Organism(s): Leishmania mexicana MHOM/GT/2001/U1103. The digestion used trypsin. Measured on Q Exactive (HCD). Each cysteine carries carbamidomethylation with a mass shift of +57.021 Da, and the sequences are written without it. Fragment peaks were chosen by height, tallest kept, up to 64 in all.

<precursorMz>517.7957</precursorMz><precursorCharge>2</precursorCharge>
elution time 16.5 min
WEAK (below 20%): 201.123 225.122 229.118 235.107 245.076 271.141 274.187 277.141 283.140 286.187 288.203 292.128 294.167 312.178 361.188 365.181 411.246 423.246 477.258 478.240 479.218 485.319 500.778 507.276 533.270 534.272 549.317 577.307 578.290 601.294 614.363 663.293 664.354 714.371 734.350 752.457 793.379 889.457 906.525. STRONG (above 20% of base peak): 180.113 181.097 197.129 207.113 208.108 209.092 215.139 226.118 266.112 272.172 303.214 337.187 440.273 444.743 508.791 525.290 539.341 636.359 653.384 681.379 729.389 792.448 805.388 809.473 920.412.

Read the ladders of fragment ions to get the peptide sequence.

Converting the precursor at m/z 517.7957 (2+) to neutral mass gives 1033.577 Da.

The y ions, taken from the C-terminus, build up from water plus a proton (19.018):
y2 303.214: +284.196 = possibly K + R (order not shown)
y3 440.273: +137.059 = H
y4 539.341: +99.068 = V
y5 653.384: +114.043 = N
y6 752.457: +99.073 = V
y7 809.473: +57.016 = G
y8 906.525: +97.052 = P
From the final y ion to the whole peptide (MH+): 128.06 = Q

b ladder (N-terminus first), start = proton (1.007):
b2 226.118: +225.111 = possibly P + Q (order not shown)
b3 283.140: +57.022 = G

Result: QPGVNVH<gap 284.196>, incomplete where a mass is shown.

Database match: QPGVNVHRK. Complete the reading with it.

284.196: RK, 284.196 by calculation
Calculated mass 1033.578 Da; observed 1033.577 Da.

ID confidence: almost certain
Matched peaks: b2-H2O+ = 208.108; b2-NH3+ = 209.092; b2+ = 226.118; b3-NH3+ = 266.112; int(GVN) = 271.141; b3+ = 283.140; y2-NH3+ = 286.187; int(HR) = 294.167; y2+ = 303.214; b4-NH3+ = 365.181; y3-NH3+ = 423.246; y3+ = 440.273; b8++ = 444.743; b5-H2O+ = 478.240; int(NVHR) = 507.276; p-H2O++ = 508.791; y4+ = 539.341; b6-H2O+ = 577.307; b6-NH3+ = 578.290; y5-NH3+ = 636.359; y5+ = 653.384; b7-H2O+ = 714.371; y6+ = 752.457; y7-NH3+ = 792.448; y7+ = 809.473; y8+ = 906.525